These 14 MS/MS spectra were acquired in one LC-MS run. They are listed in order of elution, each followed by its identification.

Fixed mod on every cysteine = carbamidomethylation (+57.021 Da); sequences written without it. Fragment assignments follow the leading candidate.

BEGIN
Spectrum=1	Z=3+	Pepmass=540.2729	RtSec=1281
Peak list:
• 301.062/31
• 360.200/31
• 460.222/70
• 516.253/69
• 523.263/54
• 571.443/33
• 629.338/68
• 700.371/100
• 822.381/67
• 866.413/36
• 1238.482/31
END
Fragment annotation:
- 360.20: y3 +GQR
- 523.26: y4 +Y
- 822.38: y8
- 460.22: y9 2+ +P
- 516.25: b4
- 629.34: b5 +I
- 700.37: b6 +A
Likeliest peptide: RPDFIAPGGNAYGQR
Estimated confidence: 0.90
Molecular formula: C71H107N23O21
Calculated monoisotopic mass: 1617.8012 Da

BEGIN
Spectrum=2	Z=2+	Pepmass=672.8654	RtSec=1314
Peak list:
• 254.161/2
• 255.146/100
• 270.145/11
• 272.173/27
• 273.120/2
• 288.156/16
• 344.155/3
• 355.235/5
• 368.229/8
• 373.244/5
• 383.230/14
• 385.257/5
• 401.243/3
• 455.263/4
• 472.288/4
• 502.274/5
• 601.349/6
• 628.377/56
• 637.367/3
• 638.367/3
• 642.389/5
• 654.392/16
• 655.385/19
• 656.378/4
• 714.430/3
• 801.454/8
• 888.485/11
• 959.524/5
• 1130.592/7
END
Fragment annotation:
- 502.27: y5
- 601.35: y6 +V
- 714.43: y7 +I
- 801.45: y8 +S
- 888.49: y9 +S
- 959.52: y10 +A
- 1130.59: y12 +GN
Likeliest peptide: ITGNASSIVANAAR
Estimated confidence: 0.90
Molecular formula: C55H97N19O20
Calculated monoisotopic mass: 1343.7157 Da

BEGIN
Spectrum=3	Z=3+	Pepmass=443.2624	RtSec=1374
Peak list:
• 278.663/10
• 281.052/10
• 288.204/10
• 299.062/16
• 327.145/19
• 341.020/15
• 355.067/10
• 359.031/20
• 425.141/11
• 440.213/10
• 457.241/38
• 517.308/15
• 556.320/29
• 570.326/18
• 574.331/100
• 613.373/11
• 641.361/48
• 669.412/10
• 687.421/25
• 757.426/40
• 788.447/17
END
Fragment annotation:
- 288.20: y2 +LR
- 517.31: y4 +TQ
- 574.33: y5 +G
- 687.42: y6 +L
- 457.24: b4
- 570.33: b5 +L
- 641.36: b6 +A
- 556.32: y5-H2O
- 278.66: y5-H2O 2+
- 669.41: y6-H2O
- 440.21: b4-NH3
Likeliest peptide: KEQALALGTQLR
Estimated confidence: 0.99
Molecular formula: C57H102N18O18
Calculated monoisotopic mass: 1326.7619 Da

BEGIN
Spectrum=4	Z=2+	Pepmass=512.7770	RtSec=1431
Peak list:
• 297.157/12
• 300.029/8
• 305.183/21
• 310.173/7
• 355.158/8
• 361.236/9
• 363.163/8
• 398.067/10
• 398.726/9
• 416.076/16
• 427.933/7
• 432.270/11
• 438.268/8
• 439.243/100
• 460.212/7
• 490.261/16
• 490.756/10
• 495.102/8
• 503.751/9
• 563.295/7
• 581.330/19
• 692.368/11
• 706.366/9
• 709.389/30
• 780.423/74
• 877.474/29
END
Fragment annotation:
- 305.18: y3 +SAK
- 581.33: y5 +YL
- 709.39: y6 +Q
- 780.42: y7 +A
- 877.47: y8 +P
- 439.24: y8 2+
- 692.37: y6-NH3
- 297.16: int PAQ
Likeliest peptide: FPAQYLSAK
Estimated confidence: 0.99
Molecular formula: C49H73N11O13
Calculated monoisotopic mass: 1023.5389 Da

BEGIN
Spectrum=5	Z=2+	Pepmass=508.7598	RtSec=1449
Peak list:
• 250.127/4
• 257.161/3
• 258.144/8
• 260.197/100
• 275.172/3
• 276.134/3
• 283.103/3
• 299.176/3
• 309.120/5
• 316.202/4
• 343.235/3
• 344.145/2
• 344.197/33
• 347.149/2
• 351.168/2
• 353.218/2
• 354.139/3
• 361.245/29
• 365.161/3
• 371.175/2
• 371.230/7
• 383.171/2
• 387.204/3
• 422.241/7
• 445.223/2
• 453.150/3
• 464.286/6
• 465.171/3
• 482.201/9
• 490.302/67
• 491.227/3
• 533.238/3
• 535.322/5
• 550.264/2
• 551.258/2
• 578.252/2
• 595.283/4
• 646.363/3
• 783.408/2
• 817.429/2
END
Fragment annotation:
- 275.17: y2 +QK
- 422.24: y3 +F
- 535.32: y4 +L
- 354.14: b4
- 482.20: b5 +Q
- 595.28: b6 +L
- 257.16: y2-H2O
- 258.14: y2-NH3
- 646.36: y5-NH3
- 817.43: y7-NH3
- 465.17: b5-NH3
- 578.25: b6-NH3
Likeliest peptide: [Gln->pyro-Glu]-QAGNQLFQK
Estimated confidence: 0.90
Molecular formula: C45H69N13O14
Calculated monoisotopic mass: 1015.5087 Da

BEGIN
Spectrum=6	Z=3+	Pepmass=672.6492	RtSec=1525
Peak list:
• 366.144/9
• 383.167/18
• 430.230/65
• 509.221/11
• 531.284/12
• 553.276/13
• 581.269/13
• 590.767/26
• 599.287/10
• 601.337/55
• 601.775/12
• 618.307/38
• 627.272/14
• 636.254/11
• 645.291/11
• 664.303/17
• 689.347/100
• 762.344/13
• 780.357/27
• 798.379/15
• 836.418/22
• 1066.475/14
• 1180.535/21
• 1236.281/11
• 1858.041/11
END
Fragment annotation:
- 430.23: y4
- 531.28: y5 +T
- 618.31: y6 +S
- 689.35: y7 +A
- 836.42: y8 +F
- 798.38: b7
- 1066.48: b10 +PGN
- 1180.54: b11 +N
- 780.36: b7-H2O
- 383.17: int PGNN
Likeliest peptide: FPYTTSTPGNNFASTPEGK
Estimated confidence: 0.90
Molecular formula: C90H130N22O31
Calculated monoisotopic mass: 2014.9272 Da

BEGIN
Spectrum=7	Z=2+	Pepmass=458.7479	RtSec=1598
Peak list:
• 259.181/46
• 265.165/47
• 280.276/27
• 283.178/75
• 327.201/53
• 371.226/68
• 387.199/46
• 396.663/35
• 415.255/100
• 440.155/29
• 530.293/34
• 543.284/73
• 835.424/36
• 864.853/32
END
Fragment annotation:
- 387.20: y3 +PDR
- 543.28: y5 +GV
- 530.29: b5
Likeliest peptide: YPLGVPDR
Estimated confidence: 0.85
Molecular formula: C42H65N11O12
Calculated monoisotopic mass: 915.4814 Da

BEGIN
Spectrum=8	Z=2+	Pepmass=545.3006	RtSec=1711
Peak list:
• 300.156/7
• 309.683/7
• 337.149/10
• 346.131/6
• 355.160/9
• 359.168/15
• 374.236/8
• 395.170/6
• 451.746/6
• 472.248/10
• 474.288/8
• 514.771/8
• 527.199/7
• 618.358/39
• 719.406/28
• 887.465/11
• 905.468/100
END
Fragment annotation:
- 374.24: y3 +NIK
- 618.36: y5 +PF
- 309.68: y5 2+
- 719.41: y6 +T
- 905.47: y8 +GE
- 887.47: y8-H2O
- 300.16: int LGE
- 359.17: int PFN
Likeliest peptide: ALGETPFNIK
Estimated confidence: 0.90
Molecular formula: C50H80N12O15
Calculated monoisotopic mass: 1088.5866 Da

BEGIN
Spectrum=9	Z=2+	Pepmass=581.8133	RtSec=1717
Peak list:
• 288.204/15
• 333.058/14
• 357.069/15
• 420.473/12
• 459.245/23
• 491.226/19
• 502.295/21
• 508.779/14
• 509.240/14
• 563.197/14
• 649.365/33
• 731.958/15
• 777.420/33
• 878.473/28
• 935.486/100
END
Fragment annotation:
- 288.20: y2 +LR
- 502.30: y4 +DV
- 649.37: y5 +F
- 777.42: y6 +Q
- 878.47: y7 +T
- 935.49: y8 +G
- 459.25: y8-H2O 2+
- 508.78: y9-H2O 2+
Likeliest peptide: AGVGTQFDVLR
Estimated confidence: 0.99
Molecular formula: C51H83N15O16
Calculated monoisotopic mass: 1161.6142 Da

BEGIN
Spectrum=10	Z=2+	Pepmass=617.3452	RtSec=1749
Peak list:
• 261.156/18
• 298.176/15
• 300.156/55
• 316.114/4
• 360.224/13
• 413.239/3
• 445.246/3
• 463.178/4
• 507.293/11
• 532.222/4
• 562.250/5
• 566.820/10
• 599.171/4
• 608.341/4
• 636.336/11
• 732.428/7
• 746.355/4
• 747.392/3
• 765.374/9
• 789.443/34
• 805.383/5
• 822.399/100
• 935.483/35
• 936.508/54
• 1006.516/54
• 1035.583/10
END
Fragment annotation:
- 732.43: y8
- 789.44: y9 +G
- 936.51: y10 +F
- 1035.58: y11 +V
- 566.82: y12 2+ +P
- 298.18: b3 +TPV
- 445.25: b4 +F
- 608.34: prec-H2O 2+
Likeliest peptide: TPVFGGSTGGLLK
Estimated confidence: 0.90
Molecular formula: C56H92N14O17
Calculated monoisotopic mass: 1232.6765 Da
Apparently also in the isolation window: DIALGEEFVNK, charge 2, m/z 617.82; its peaks: y2 261.16, b3 300.16, y3 360.22, b4 413.24, y4 507.29, y5 636.34, y6 765.37, y7 822.40, y8 935.48, y9 1006.52

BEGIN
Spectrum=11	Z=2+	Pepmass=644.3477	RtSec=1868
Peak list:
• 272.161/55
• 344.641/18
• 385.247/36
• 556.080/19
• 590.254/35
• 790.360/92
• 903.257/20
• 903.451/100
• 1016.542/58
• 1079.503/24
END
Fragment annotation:
- 590.25: y5
- 790.36: y7 +SL
- 903.45: y8 +L
- 1016.54: y9 +I
- 272.16: b3 +SAI
- 385.25: b4 +I
Likeliest peptide: SAIILSLADDNR
Estimated confidence: 0.90
Molecular formula: C54H94N16O20
Calculated monoisotopic mass: 1286.6830 Da

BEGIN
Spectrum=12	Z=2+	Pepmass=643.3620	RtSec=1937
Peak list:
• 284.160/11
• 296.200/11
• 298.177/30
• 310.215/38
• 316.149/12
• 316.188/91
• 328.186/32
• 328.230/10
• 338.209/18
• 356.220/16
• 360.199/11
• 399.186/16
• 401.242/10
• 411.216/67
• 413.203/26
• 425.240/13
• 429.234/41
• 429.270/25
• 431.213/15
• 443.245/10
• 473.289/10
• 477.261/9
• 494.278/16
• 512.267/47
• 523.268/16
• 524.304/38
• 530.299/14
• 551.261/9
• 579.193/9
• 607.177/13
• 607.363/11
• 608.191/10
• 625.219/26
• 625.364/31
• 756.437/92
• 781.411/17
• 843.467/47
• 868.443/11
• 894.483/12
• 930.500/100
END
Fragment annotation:
- 360.20: y4
- 473.29: y5 +I
- 756.44: y8 +PSV
- 843.47: y9 +S
- 930.50: y10 +S
- 356.22: b3 +[Acetyl]-VTL
- 443.25: b4 +S
- 338.21: b3-H2O
- 425.24: b4-H2O
- 512.27: b5-H2O
- 284.16: int PSV
Likeliest peptide: [Acetyl]-VTLSSPSVIAGGR
Estimated confidence: 0.90
Molecular formula: C55H96N16O19
Calculated monoisotopic mass: 1284.7038 Da

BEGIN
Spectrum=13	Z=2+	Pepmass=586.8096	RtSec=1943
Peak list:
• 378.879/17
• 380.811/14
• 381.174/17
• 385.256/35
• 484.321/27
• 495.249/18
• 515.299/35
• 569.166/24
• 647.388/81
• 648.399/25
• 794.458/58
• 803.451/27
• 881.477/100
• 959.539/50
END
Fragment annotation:
- 385.26: y3 +PIR
- 484.32: y4 +V
- 647.39: y5 +Y
- 794.46: y6 +F
- 881.48: y7 +S
Likeliest peptide: AGYSFYVPIR
Estimated confidence: 0.99
Molecular formula: C57H81N13O14
Calculated monoisotopic mass: 1171.6026 Da

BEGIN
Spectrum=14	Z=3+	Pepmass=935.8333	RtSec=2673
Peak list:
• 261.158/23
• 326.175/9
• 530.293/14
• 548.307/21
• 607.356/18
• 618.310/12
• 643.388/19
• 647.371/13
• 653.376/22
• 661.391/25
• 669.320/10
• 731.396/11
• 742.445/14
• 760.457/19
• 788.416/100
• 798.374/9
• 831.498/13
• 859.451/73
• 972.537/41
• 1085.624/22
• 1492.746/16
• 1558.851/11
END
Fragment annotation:
- 261.16: y2 +NK
- 618.31: y5 +DEI
- 731.40: y6 +L
- 788.42: y7 +G
- 859.45: y8 +A
- 972.54: y9 +L
- 1085.62: y10 +L
- 1492.75: y13 +DEY
- 548.31: b5
- 661.39: b6 +L
- 760.46: b7 +V
- 831.50: b8 +A
- 530.29: b5-H2O
- 643.39: b6-H2O
- 742.45: b7-H2O
Likeliest peptide: IVTYALVAGGTGPIDEYLLAGLDEINK
Estimated confidence: 0.90
Molecular formula: C128H205N29O41
Calculated monoisotopic mass: 2804.4848 Da

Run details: The digest was prepared with trypsin. Which instrument? Orbitrap Exploris 480.